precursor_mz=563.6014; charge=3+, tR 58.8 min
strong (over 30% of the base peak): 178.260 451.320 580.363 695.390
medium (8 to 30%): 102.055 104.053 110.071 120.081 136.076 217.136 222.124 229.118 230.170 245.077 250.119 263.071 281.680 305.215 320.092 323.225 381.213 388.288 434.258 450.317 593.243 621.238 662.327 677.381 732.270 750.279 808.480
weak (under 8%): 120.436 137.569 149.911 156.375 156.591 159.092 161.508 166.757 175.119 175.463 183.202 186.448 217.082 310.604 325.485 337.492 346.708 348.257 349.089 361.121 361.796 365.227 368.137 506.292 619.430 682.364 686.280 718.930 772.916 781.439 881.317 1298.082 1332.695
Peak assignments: y1 (451.32) | y2 (580.36) | y3 (695.39) | y4 (808.48) | b2 (263.07) | b3 (320.09) | b6 (621.24) | b7 (750.28) | b8 (881.32) | y2-H2O++ (281.68) | y3-H2O (677.38) | b7-CH4SO (686.28) | b7-H2O (732.27) | a6 (593.24) | internal DE-CO (217.08) | internal ID (229.12) | internal DE (245.08) | internal DGMG (361.12) | imm E (102.06) | imm M (104.05) | whole tag (305.22)
Top hit: M[Oxidation]DGMGIEMIDEK[TMTpro]
Probability: 0.99
PTMs: oxidation on M1 and a TMTpro tag on K12; Formula: C63[13C]7H118N14[15N]2O25S3; Explained intensity: 52%; Cleavages seen: 8 of 11; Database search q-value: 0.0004; Species: Mus musculus; Precursor neutral mass: 1687.782 Da; Stretches of unproven order: M1-D2, M4-I6

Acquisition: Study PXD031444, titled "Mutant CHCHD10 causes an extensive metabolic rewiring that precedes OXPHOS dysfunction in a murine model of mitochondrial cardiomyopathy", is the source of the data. The sample under study is from Mus musculus. The sample: material: heart. Digest: trypsin. Spectra from Orbitrap Fusion Lumos, fragmentation method HCD.